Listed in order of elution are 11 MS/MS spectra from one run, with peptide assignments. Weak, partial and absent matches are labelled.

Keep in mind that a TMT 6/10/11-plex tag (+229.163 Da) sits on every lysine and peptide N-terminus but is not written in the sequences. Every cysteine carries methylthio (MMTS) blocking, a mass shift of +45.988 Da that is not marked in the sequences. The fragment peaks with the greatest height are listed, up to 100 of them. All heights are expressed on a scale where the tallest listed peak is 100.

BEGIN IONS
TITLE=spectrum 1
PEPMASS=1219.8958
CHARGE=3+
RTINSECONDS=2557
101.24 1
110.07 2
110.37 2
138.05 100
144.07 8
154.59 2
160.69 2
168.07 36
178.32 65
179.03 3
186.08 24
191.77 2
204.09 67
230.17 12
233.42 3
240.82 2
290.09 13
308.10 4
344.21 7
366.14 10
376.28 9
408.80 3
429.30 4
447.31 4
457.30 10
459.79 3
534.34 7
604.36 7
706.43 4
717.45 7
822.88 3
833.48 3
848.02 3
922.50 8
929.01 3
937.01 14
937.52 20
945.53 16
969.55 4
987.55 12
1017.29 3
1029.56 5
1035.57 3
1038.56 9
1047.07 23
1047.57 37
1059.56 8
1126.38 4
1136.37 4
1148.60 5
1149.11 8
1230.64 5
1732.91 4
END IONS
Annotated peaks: 376.28: y1 +K | 447.31: y2 +A | 534.34: y3 +S | 706.43: y5 +TA | 922.50: y7 +SE | 1059.56: y8 +H | 344.21: b1 +N | 457.30: b2 +L | 604.36: b3 +F | 717.45: b4 +L | 1038.56: b7-NH3 | 429.30: a2 | 138.05: ox HexNAc fragment | 144.07: ox HexNAc fragment | 168.07: ox HexNAc-2H2O | 186.08: ox HexNAc-H2O | 204.09: ox HexNAc | 290.09: ox NeuGc-H2O | 308.10: ox NeuGc | 366.14: ox HexHexNAc | 945.53: Y0++ | 1047.07: Y1++ | 1148.60: Y2++ | 110.07: immonium H | 230.17: intact tag | 1047.57: Y1++ iso1 | 1149.11: Y2++ iso1
What it could be:
- NLFLN(HexNAc4Hex4NeuGc1)HSETASAK: fairly high, 90%
Molecular formula: C145[13C]8H247N25[15N]2O74
Monoisotopic mass: 3656.6604 Da
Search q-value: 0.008
Organism: Mus musculus

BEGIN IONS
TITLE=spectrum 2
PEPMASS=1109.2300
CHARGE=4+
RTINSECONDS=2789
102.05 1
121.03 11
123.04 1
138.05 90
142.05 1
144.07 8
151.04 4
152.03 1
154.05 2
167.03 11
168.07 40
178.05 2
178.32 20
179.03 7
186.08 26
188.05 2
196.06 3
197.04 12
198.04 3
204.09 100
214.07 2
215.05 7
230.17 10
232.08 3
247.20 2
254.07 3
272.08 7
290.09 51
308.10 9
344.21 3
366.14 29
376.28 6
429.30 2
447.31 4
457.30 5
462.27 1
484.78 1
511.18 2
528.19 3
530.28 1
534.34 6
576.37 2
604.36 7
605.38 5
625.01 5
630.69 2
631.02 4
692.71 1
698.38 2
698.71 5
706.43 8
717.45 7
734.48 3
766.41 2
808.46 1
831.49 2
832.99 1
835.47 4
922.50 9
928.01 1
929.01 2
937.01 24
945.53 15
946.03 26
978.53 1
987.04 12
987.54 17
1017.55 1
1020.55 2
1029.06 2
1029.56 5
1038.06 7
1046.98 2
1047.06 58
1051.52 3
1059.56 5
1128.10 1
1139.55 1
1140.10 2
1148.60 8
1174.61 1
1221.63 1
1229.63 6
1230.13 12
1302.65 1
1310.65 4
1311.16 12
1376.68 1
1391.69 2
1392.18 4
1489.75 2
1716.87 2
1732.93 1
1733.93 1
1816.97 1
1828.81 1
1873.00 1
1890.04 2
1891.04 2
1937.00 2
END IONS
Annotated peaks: 376.28: y1 +K | 447.31: y2 +A | 534.34: y3 +S | 605.38: y4 +A | 706.43: y5 +T | 835.47: y6 +E | 922.50: y7 +S | 1059.56: y8 +H | 530.28: y8++ | 344.21: b1 +N | 457.30: b2 +L | 604.36: b3 +F | 717.45: b4 +L | 831.49: b5 +N | 484.78: b6++ +H | 429.30: a2 | 576.37: a3 | 138.05: ox HexNAc fragment | 144.07: ox HexNAc fragment | 168.07: ox HexNAc-2H2O | 186.08: ox HexNAc-H2O | 204.09: ox HexNAc | 290.09: ox NeuGc-H2O | 308.10: ox NeuGc | 366.14: ox HexHexNAc | 528.19: ox Hex2HexNAc | 630.69: Y0+++ | 698.38: Y1+++ | 945.53: Y0++ | 1047.06: Y1++ | 1148.60: Y2++ | 1229.63: Y3++ | 1310.65: Y4++ | 1391.69: Y5++ | 1890.04: Y0 | 102.05: immonium E | 230.17: intact tag | 698.71: Y1+++ iso1 | 946.03: Y0++ iso1 | 1230.13: Y3++ iso1 | 1311.16: Y4++ iso1 | 1392.18: Y5++ iso1 | 1891.04: Y0 iso1
What it could be:
- NLFLN(HexNAc4Hex5NeuGc3)HSETASAK: fairly high, 90%
Molecular formula: C173[13C]8H291N27[15N]2O97
Monoisotopic mass: 4432.8939 Da
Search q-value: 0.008
Organism: Mus musculus

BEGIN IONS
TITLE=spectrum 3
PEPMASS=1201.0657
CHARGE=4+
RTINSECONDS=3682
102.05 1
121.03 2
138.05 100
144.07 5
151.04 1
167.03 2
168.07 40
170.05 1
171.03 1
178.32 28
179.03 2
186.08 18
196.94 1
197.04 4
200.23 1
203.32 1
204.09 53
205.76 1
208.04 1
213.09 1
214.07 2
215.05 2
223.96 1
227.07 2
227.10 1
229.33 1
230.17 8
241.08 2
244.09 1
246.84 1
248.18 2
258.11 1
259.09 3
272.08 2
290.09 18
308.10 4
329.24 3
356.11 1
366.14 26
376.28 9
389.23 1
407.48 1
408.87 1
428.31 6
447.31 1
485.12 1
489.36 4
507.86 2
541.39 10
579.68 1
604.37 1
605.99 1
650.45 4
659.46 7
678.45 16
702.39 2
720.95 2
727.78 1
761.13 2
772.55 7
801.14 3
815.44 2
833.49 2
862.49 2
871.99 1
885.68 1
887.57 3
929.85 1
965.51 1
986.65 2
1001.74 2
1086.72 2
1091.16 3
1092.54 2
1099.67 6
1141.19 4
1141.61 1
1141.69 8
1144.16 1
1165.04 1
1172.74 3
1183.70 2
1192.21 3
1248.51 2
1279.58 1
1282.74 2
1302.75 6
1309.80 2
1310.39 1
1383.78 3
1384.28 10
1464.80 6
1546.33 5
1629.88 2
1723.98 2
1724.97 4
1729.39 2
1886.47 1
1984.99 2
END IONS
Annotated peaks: 376.28: y1 +K | 489.36: y2 +I | 659.46: y4 +GL | 772.55: y5 +I | 887.57: y6 +D | 986.65: y7 +V | 1172.74: y9 +SV | 1309.80: y10 +H | 329.24: b1 +V | 428.31: b2 +V | 541.39: b3 +L | 678.45: b4 +H | 650.45: a4 | 138.05: ox HexNAc fragment | 144.07: ox HexNAc fragment | 168.07: ox HexNAc-2H2O | 186.08: ox HexNAc-H2O | 204.09: ox HexNAc | 290.09: ox NeuGc-H2O | 308.10: ox NeuGc | 366.14: ox HexHexNAc | 801.14: Y1+++ | 1099.67: Y0++ | 1302.75: Y2++ | 1383.78: Y3++ | 1464.80: Y4++ | 230.17: intact tag | 1384.28: Y3++ iso1
What it could be:
- VVLHPN(HexNAc5Hex6NeuGc2)HSVVDIGLIK isolated at M+1: fairly high, 90%
Molecular formula: C194[13C]8H333N31[15N]2O98
Monoisotopic mass: 4799.2297 Da
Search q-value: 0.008
Organism: Mus musculus

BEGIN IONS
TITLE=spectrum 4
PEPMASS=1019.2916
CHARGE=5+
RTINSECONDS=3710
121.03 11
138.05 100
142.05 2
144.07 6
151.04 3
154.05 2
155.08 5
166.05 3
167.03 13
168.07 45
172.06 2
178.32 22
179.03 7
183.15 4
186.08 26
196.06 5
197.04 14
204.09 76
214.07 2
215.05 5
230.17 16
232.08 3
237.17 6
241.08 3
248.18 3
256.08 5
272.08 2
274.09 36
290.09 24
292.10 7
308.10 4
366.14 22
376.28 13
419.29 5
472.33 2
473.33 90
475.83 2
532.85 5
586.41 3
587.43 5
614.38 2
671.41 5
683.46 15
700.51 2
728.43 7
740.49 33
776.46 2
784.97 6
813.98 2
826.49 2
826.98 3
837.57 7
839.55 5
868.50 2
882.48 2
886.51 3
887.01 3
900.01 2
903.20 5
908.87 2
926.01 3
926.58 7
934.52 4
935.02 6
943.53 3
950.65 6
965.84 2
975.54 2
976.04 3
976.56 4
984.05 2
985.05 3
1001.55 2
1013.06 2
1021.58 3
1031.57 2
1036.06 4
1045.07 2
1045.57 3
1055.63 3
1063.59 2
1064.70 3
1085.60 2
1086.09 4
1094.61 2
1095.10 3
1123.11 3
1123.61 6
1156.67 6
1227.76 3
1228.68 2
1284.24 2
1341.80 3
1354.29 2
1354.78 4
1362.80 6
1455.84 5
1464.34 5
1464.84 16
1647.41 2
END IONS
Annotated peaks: 376.28: y1 +K | 473.33: y2 +P | 237.17: y2++ | 586.41: y3 +L | 683.46: y4 +P | 740.49: y5 +G | 839.55: y6 +V | 926.58: y7 +S | 1055.63: y8 +E | 1156.67: y9 +T | 1013.06: y16++ | 587.43: b1 +K | 700.51: b2 +L | 837.57: b3 +H | 419.29: b3++ | 950.65: b4 +I | 475.83: b4++ | 1064.70: b5 +N | 532.85: b5++ | 1227.76: b6 +Y | 614.38: b6++ | 1341.80: b7 +N | 671.41: b7++ | 1455.84: b8 +N | 728.43: b8++ | 784.97: b9++ +L | 900.01: b11++ +TE | 943.53: b12++ +S | 1021.58: b14++ +VG | 776.46: b9-NH3++ | 826.49: b10-H2O++ | 826.98: b10-NH3++ | 934.52: b12-H2O++ | 935.02: b12-NH3++ | 984.05: b13-H2O++ | 138.05: ox HexNAc fragment | 144.07: ox HexNAc fragment | 168.07: ox HexNAc-2H2O | 186.08: ox HexNAc-H2O | 204.09: ox HexNAc | 274.09: ox NeuAc-H2O | 292.10: ox NeuAc | 366.14: ox HexHexNAc | 908.87: Y0+++ | 976.56: Y1+++ | 1362.80: Y0++ | 1464.34: Y1++ | 155.08: int(GP) | 230.17: intact tag | 1464.84: Y1++ iso1
What it could be:
- KLHINYNNLTESVGPLPK plus an N-glycan near 2368 Da; its composition is open: fairly high, 90%

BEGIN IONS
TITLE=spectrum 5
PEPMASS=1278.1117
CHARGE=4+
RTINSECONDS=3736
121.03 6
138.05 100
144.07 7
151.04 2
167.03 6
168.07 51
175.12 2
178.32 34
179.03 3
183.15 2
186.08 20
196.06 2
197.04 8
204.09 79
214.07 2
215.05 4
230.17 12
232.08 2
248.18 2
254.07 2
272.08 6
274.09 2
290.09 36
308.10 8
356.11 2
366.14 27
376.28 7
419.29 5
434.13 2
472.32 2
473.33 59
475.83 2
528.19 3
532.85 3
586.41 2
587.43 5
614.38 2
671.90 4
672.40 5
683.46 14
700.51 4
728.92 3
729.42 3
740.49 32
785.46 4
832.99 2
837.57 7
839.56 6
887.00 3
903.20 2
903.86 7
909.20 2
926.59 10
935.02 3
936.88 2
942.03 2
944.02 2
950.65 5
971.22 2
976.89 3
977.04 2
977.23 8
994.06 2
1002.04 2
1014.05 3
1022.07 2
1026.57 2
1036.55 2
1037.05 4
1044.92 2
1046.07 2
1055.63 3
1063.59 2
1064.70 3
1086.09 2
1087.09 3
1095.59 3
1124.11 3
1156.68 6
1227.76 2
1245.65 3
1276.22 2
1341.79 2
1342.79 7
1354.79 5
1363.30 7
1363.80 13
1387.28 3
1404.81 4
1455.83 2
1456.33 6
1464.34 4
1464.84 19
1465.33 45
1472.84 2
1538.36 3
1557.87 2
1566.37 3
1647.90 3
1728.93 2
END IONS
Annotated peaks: no assignments
What it could be: unknown

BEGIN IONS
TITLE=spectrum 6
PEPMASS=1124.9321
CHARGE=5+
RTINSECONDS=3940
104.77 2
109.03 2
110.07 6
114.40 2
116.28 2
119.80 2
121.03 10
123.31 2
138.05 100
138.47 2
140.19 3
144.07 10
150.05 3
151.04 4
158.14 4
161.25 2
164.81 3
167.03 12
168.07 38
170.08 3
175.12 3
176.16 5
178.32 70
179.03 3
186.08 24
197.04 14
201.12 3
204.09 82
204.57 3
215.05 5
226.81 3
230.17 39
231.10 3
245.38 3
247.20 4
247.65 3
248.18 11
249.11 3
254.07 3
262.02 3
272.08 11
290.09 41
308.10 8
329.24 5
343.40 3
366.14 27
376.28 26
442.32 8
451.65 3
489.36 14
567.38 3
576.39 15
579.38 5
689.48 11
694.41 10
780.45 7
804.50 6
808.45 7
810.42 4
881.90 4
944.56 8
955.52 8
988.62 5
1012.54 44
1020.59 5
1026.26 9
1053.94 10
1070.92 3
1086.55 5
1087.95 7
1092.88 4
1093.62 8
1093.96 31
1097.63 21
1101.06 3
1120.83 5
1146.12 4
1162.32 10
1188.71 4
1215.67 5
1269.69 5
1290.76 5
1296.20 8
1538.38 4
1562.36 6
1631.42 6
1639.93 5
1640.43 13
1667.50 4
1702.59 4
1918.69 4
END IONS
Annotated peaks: 376.28: y1 +K | 489.36: y2 +L | 576.39: y3 +S | 689.48: y4 +L | 804.50: y5 +D | 988.62: y7 +AL | 1188.71: y9 +AE | 944.56: b5 | 780.45: b8++ +EKE | 138.05: ox HexNAc fragment | 144.07: ox HexNAc fragment | 168.07: ox HexNAc-2H2O | 186.08: ox HexNAc-H2O | 204.09: ox HexNAc | 290.09: ox NeuGc-H2O | 308.10: ox NeuGc | 366.14: ox HexHexNAc | 1093.62: Y1+++ | 1538.38: Y0++ | 1639.93: Y1++ | 201.12: int(LS) | 230.17: intact tag | 1093.96: Y1+++ iso1 | 1640.43: Y1++ iso1
What it could be:
- NAKGDEKEN(HexNAc4Hex5NeuGc3)ITAEALDLSLK isolated at M+1: fairly high, 90%
Molecular formula: C218[13C]16H388N36[15N]4O115
Monoisotopic mass: 5618.6161 Da
Organism: Mus musculus

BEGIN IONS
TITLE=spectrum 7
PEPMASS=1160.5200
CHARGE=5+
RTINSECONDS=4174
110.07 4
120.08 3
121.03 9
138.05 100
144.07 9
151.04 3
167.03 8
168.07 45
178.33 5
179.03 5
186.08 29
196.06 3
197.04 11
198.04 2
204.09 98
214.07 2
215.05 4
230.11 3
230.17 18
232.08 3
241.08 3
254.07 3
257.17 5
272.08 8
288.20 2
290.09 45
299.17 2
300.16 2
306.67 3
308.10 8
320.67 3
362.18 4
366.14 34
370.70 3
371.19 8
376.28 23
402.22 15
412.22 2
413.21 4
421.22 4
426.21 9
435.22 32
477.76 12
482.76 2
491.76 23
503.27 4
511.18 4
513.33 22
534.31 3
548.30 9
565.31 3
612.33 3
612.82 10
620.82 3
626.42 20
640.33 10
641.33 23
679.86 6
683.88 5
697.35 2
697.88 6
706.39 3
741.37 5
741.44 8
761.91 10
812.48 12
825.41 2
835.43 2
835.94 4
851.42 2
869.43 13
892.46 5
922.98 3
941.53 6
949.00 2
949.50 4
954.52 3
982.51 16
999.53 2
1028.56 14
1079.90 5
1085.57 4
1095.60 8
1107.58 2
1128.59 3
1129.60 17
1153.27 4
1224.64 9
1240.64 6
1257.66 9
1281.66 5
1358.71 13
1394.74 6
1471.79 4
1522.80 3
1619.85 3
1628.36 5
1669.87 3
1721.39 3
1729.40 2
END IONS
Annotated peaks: 376.28: y1 +K | 513.33: y2 +H | 257.17: y2++ | 626.42: y3 +I | 741.44: y4 +D | 812.48: y5 +A | 941.53: y6 +E | 1028.56: y7 +S | 1129.60: y8 +T | 565.31: y8++ | 1257.66: y9 +Q | 1358.71: y10 +T | 679.86: y10++ | 1471.79: y11 +L | 402.22: b2 +GD | 503.27: b3 +T | 640.33: b4 +H | 320.67: b4++ | 741.37: b5 +T | 371.19: b5++ | 869.43: b6 +Q | 435.22: b6++ | 982.51: b7 +I | 491.76: b7++ | 1095.60: b8 +L | 548.30: b8++ | 1224.64: b9 +E | 612.82: b9++ | 1281.66: b10 +G | 641.33: b10++ | 1394.74: b11 +L | 697.88: b11++ | 1522.80: b12 +Q | 761.91: b12++ | 1669.87: b13 +F | 835.43: b13++ | 892.46: b14++ +N | 949.00: b15++ +L | 999.53: b16++ +T | 1240.64: y9-NH3 | 620.82: y9-NH3++ | 1128.59: y18-NH3++ | 362.18: b5-H2O++ | 851.42: b6-H2O | 426.21: b6-H2O++ | 482.76: b7-H2O++ | 612.33: a4 | 954.52: a7 | 138.05: ox HexNAc fragment | 144.07: ox HexNAc fragment | 168.07: ox HexNAc-2H2O | 186.08: ox HexNAc-H2O | 204.09: ox HexNAc | 290.09: ox NeuGc-H2O | 308.10: ox NeuGc | 366.14: ox HexHexNAc | 1085.57: Y0+++ | 1153.27: Y1+++ | 1729.40: Y1++ | 230.11: int(TQ) | 299.17: int(GLQ) | 300.16: int(LEG) | 110.07: immonium H | 120.08: immonium F | 230.17: intact tag | 835.94: b13++ iso1 | 949.50: b15++ iso1
What it could be:
- GDTHTQILEGLQFN(HexNAc4Hex5NeuGc3)LTQTSEADIHK: fairly high, 90%
Molecular formula: C231[13C]8H383N43[15N]2O119
Monoisotopic mass: 5797.5511 Da
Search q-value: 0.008

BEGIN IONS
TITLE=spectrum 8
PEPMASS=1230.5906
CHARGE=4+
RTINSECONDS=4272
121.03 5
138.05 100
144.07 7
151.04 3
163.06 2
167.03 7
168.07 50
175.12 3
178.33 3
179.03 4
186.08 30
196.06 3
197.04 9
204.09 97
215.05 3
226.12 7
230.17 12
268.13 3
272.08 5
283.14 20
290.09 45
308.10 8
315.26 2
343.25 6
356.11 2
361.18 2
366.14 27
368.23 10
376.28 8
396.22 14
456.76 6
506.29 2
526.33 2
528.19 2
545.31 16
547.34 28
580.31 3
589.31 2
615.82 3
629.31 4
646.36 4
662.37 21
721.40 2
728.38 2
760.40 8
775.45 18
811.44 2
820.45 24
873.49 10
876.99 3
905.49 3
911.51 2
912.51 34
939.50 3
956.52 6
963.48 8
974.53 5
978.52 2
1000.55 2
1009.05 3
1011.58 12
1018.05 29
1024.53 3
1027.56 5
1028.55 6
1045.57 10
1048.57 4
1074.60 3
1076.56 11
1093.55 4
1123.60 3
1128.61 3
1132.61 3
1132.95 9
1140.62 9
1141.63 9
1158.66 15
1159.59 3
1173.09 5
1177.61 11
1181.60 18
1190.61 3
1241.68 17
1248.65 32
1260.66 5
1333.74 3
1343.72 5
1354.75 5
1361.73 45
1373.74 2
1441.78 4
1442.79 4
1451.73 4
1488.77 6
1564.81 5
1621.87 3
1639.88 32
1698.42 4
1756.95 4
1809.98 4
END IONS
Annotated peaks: no assignments
What it could be: unidentified

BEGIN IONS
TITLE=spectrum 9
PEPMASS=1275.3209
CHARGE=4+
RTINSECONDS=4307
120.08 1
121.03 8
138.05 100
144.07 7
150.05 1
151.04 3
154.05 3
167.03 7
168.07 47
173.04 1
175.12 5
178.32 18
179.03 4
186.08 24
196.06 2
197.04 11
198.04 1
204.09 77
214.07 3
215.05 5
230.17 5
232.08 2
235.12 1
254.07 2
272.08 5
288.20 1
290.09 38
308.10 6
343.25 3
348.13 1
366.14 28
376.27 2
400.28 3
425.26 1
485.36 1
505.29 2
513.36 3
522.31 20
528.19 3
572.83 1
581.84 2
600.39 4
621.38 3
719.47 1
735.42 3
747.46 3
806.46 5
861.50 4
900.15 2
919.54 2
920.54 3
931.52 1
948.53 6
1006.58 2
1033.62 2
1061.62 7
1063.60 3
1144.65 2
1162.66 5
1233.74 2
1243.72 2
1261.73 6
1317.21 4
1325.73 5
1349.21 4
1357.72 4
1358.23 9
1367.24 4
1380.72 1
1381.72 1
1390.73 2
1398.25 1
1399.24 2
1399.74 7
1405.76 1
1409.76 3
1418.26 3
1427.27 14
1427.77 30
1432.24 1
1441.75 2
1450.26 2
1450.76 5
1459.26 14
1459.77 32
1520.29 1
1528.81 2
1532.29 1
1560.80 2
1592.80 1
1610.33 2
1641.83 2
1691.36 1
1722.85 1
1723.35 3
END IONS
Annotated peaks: 175.12: y1 +R | 288.20: y2 +L | 425.26: y3 +H | 522.31: y4 +P | 621.38: y5 +V | 735.42: y6 +N | 806.46: y7 +A | 919.54: y8 +L | 1006.58: y9 +S | 1063.60: y10 +G | 343.25: b1 +L | 400.28: b2 +G | 513.36: b3 +L | 600.39: b4 +S | 747.46: b5 +F | 861.50: b6 +N | 948.53: b7 +S | 1061.62: b8 +I | 1162.66: b9 +T | 1261.73: b10 +V | 505.29: y4-NH3 | 1144.65: b9-H2O | 1243.72: b10-H2O | 485.36: a3 | 719.47: a5 | 920.54: a7 | 1033.62: a8 | 1233.74: a10 | 138.05: ox HexNAc fragment | 144.07: ox HexNAc fragment | 168.07: ox HexNAc-2H2O | 186.08: ox HexNAc-H2O | 204.09: ox HexNAc | 290.09: ox NeuGc-H2O | 308.10: ox NeuGc | 366.14: ox HexHexNAc | 528.19: ox Hex2HexNAc | 1357.72: Y0++ | 1459.26: Y1++ | 1532.29: Y1+Fuc++ | 1560.80: Y2++ | 1641.83: Y3++ | 1722.85: Y4++ | 235.12: int(PH) | 120.08: immonium F | 230.17: intact tag | 1358.23: Y0++ iso1 | 1459.77: Y1++ iso1 | 1723.35: Y4++ iso1
What it could be:
- LGLSFNSITVM(ox)EN(HexNAc4Hex5Fuc1NeuGc2)GSLANVPHLR isolated at M+1: fairly high, 90%
Molecular formula: C206[13C]4H343N38[15N]O103S
Monoisotopic mass: 5096.2626 Da
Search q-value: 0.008
Organism: Mus musculus

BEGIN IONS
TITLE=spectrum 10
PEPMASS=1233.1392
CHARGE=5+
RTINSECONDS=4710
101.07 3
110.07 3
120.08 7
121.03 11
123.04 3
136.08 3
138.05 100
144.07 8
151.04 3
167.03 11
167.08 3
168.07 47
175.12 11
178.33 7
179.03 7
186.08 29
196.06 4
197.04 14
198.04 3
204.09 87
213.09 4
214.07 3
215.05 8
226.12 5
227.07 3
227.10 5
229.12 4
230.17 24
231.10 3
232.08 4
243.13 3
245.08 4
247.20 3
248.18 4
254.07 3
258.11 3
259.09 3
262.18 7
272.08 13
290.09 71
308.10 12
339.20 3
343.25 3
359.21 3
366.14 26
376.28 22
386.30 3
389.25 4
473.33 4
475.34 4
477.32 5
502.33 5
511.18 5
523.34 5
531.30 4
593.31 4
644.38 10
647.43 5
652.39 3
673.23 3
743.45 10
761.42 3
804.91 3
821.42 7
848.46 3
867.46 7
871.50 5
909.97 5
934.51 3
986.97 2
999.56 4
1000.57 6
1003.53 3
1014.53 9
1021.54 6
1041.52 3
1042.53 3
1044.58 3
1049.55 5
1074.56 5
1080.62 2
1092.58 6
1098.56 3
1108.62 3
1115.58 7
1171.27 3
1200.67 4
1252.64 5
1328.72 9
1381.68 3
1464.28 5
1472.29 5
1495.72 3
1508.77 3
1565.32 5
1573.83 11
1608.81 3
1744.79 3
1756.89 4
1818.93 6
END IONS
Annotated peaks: 376.28: y1 +K | 477.32: y2 +T | 647.43: y4 +GL | 867.46: y6 +CA | 1014.53: y7 +F | 1115.58: y8 +T | 1252.64: y9 +H | 1381.68: y10 +E | 1495.72: y11 +N | 1608.81: y12 +L | 804.91: y12++ | 1818.93: y14 +PI | 909.97: y14++ | 1098.56: y8-NH3 | 1092.58: y18-H2O++ | 1108.62: b9-NH3 | 138.05: ox HexNAc fragment | 144.07: ox HexNAc fragment | 168.07: ox HexNAc-2H2O | 186.08: ox HexNAc-H2O | 204.09: ox HexNAc | 290.09: ox NeuGc-H2O | 308.10: ox NeuGc | 366.14: ox HexHexNAc | 1049.55: Y1+++ | 1171.27: Y3+++ | 1472.29: Y0++ | 1573.83: Y1++ | 226.12: int(QP) | 339.20: int(QPI) | 101.07: immonium Q | 110.07: immonium H | 120.08: immonium F | 230.17: intact tag
What it could be:
- N(HexNAc5Hex6NeuGc4)LTSPVGVQPILNEHTFCAGLTK isolated at M+2: fairly high, 90%
Molecular formula: C245[13C]8H410N40[15N]2O128S2
Monoisotopic mass: 6158.6515 Da
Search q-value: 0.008
Organism: Mus musculus

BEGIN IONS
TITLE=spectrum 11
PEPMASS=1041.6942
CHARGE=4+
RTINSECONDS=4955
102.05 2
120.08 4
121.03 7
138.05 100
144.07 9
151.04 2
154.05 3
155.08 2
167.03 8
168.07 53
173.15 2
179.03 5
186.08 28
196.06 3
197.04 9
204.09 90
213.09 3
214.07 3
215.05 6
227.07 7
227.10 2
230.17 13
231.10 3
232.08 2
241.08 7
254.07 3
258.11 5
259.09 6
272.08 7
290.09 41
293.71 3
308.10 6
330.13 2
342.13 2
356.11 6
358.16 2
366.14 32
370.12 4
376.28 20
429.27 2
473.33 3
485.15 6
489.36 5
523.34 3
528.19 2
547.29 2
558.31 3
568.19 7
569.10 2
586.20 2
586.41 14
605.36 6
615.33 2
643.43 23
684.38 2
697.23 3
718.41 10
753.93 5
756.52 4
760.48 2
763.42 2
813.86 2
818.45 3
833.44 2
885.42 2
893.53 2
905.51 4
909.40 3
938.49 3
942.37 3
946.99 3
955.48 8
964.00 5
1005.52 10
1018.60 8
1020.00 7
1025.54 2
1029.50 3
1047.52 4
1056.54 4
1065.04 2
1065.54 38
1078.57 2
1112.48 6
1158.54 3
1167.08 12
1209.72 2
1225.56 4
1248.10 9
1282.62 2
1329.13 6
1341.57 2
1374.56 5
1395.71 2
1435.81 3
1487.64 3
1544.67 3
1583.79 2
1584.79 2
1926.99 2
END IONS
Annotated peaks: 376.28: y1 +K | 489.36: y2 +L | 586.41: y3 +P | 293.71: y3++ | 643.43: y4 +G | 756.52: y5 +I | 905.51: y6 +C | 1018.60: y7 +L | 1282.62: y9 +CD | 1395.71: y10 +L | 1583.79: y12 +ST | 909.40: b6 | 558.31: y8-H2O++ | 138.05: ox HexNAc fragment | 144.07: ox HexNAc fragment | 168.07: ox HexNAc-2H2O | 186.08: ox HexNAc-H2O | 204.09: ox HexNAc | 290.09: ox NeuGc-H2O | 308.10: ox NeuGc | 366.14: ox HexHexNAc | 528.19: ox Hex2HexNAc | 964.00: Y0++ | 1065.54: Y1++ | 1167.08: Y2++ | 1248.10: Y3++ | 1329.13: Y4++ | 1926.99: Y0 | 155.08: int(GP) | 230.17: intact tag | 1584.79: y12 iso1
What it could be:
- N(HexNAc4Hex5NeuGc2)STLCDLCIGPLK: fairly high, 90%
Molecular formula: C160[13C]8H281N23[15N]2O86S4
Monoisotopic mass: 4162.7475 Da
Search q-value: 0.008

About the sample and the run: Sample origin: Mus musculus. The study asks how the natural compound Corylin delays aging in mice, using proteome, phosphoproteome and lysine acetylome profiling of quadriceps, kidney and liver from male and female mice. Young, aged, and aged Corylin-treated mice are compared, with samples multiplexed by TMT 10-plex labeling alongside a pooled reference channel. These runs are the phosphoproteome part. Sample details: strain: C57BL/6J; material: quadriceps muscle; extract: TiO2 phosphopeptide enrichment (acetyl-lysine flow-through); sex: female; mixed groups: young, aged, aged + Corylin, pooled reference. The protein sample was treated with trypsin for digestion. Instrument | Orbitrap Fusion Lumos.